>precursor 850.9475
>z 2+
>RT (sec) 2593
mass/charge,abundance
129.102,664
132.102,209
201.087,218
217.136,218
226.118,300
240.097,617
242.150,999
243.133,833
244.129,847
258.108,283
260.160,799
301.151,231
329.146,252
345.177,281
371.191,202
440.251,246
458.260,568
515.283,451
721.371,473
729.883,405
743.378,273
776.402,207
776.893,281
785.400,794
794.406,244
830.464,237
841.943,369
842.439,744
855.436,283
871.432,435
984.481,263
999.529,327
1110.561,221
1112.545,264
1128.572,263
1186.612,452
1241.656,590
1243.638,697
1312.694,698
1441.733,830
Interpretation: KDTLGPMQKELAEQL
Match confidence: very high
Modified residues: none | Molecular formula: C73H125N19O25S | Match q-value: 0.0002 | Species: Homo sapiens | Observed mass: 1699.880 Da
Identified fragments:
y1: 132.102
y2: 260.160
y7: 830.464
y10: 1186.612
y11: 1243.638
b2: 244.129
b3: 345.177
b4: 458.260
b5: 515.283
b7: 743.378
b8: 871.432
b9: 999.529
b10: 1128.572
b11: 1241.656
b12: 1312.694
b13: 1441.733
b13^2: 721.371
b14^2: 785.400
y2-18: 242.150
y2-17: 243.133
y3-18: 371.191
b2-18: 226.118
b4-18: 440.251
b10-18: 1110.561
b14-18^2: 776.402
b14-17^2: 776.893
precursor-18^2: 841.943
precursor-17^2: 842.439
int AE: 201.087
int EQ-18: 240.097
int EQ: 258.108
int AEQ: 329.146

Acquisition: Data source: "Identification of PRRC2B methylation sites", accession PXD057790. Organism: Homo sapiens. Conditions of this sample: strain: HEK 293T; extract: chymotrypsin digest. The proteins had been digested by chymotrypsin. Which instrument and fragmentation? Q Exactive and HCD.